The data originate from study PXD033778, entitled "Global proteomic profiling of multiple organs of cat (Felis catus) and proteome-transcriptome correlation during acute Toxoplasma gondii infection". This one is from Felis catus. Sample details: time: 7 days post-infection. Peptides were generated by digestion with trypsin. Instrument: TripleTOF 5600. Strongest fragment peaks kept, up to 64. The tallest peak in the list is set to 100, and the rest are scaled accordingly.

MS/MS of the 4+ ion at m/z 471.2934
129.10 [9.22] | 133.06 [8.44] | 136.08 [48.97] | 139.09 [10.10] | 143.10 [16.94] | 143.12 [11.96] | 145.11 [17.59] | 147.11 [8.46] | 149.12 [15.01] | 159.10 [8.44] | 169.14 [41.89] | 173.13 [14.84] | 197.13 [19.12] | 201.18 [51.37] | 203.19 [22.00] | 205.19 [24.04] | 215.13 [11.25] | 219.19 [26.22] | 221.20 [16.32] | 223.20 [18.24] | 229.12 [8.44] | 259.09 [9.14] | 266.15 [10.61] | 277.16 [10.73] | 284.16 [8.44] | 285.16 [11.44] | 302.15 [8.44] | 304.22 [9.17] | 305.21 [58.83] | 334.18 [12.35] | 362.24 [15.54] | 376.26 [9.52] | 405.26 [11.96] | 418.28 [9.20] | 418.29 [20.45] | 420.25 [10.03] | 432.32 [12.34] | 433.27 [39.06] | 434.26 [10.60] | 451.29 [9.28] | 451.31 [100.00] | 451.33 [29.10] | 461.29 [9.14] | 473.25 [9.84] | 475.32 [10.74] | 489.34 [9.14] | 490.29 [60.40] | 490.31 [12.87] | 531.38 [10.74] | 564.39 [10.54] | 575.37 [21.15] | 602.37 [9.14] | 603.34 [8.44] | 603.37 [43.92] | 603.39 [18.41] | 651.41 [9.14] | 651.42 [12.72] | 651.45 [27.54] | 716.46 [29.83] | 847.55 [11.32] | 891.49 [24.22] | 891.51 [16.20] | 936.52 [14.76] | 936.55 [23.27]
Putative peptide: (itraq8)-QGLLYGVPVSLK(itraq8)
Reliability: 99%
PTMs: an iTRAQ 8-plex tag on the N-terminus and an iTRAQ 8-plex tag on K12
Molecular formula: C74[13C]14H148N20[15N]2O22
Theoretical neutral mass: 1881.1549 Da
Cleavages seen: 9 of 11
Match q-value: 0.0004
Observed mass: 1881.144 Da
Peaks accounted for: [(451.31, "y1"), (564.39, "y2"), (651.42, "y3"), (847.55, "y5"), (433.27, "b1"), (490.29, "b2"), (603.37, "b3"), (716.46, "b4"), (936.55, "b6"), (575.37, "a3"), (136.08, "imm(Y)"), (305.21, "whole tag")]